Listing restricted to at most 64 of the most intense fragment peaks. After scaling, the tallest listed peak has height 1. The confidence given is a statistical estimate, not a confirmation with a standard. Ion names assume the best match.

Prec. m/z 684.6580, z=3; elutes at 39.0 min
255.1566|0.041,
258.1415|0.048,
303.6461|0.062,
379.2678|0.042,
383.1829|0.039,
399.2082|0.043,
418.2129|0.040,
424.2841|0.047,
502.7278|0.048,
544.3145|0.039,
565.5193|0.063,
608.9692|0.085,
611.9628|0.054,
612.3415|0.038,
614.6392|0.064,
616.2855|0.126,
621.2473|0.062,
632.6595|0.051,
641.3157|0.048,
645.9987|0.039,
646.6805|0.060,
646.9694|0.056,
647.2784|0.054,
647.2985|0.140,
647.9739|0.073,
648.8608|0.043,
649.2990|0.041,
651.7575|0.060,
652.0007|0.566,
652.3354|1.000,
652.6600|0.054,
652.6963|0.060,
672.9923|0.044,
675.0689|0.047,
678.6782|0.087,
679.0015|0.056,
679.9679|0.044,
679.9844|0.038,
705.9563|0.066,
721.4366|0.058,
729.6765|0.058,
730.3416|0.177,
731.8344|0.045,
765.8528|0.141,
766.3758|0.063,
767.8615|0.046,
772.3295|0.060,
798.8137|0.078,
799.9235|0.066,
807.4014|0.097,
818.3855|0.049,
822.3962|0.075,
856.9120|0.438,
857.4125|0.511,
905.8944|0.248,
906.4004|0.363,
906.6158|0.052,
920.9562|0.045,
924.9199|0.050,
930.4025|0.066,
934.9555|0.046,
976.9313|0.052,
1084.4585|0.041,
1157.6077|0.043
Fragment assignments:
- y3-H2O, 399.2082
- b4-H3PO4, 424.2841
- y10 2+, 616.2855
- y16 3+, 646.9694
- p-H3PO4 3+, 652.0007
- p-H3PO4 3+ isotope, 652.3354
- y12 2+, 730.3416
- y13 2+, 765.8528
- b14 2+, 818.3855
- y14 2+, 822.3962
- y15-H3PO4 2+, 856.9120
- y15-H3PO4 2+ isotope, 857.4125
- y15 2+, 905.8944
- y15 2+ isotope, 906.4004
- y16-H3PO4 2+, 920.9562
Peptide candidates:
#1 LKS(+79.97)LALDIDRDAEDQNR - 0.90
Modified residues: phosphorylation on S3; Precursor error: -7.9 ppm; Bonds covered: 7 of 16; Source protein: BET1-like protein (BET1L, Q9NYM9); Residues whose order the peaks leave open: L6-D7, I8-D14, Q15-R17

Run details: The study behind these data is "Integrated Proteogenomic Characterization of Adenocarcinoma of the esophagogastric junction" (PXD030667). Organism of origin: Homo sapiens. The protease here was trypsin. The mass spectrometer was autoflex.